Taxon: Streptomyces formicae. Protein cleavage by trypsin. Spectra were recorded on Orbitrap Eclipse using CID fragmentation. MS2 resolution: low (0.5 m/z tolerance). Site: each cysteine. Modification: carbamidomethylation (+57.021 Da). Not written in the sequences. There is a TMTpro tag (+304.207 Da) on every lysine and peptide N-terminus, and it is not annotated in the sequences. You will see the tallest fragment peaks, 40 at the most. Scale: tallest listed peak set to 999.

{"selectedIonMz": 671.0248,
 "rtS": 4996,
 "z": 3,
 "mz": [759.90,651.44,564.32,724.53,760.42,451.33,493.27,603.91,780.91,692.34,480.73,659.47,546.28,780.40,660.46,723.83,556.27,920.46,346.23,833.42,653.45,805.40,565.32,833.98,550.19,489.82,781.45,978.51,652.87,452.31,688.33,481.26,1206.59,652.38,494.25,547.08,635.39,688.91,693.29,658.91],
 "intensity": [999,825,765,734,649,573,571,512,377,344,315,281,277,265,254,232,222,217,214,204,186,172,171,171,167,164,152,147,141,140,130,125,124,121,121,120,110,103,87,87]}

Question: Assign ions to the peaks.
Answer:
  759.90 b11++
  651.44 b3
  564.32 y5
  724.53 b10++
  493.27 y4
  603.91 b8++
  692.34 y6
  546.28 b7++ or y5-H2O
  780.40 y14++
  920.46 y8
  346.23 y3
  833.42 b12++
  805.40 y7
  565.32 y5 M+1
  489.82 b6++
  978.51 b6
  1206.59 b8
  652.38 b3 M+1
  494.25 y4 M+1
  693.29 y6 M+1

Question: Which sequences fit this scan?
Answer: FAQPTELDLQAFNGR [99%]

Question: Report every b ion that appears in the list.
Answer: b3, b6, b8, b10, b11 and b12.

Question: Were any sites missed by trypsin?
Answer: None present.

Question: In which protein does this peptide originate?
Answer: maltose alpha-D-glucosyltransferase (KY5_5578c, A0A291QGE8), residues 520 to 534.

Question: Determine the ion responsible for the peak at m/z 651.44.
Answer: m/z 651.44 is identified as b3, representing the first 3 residues (FAQ), charge 1+.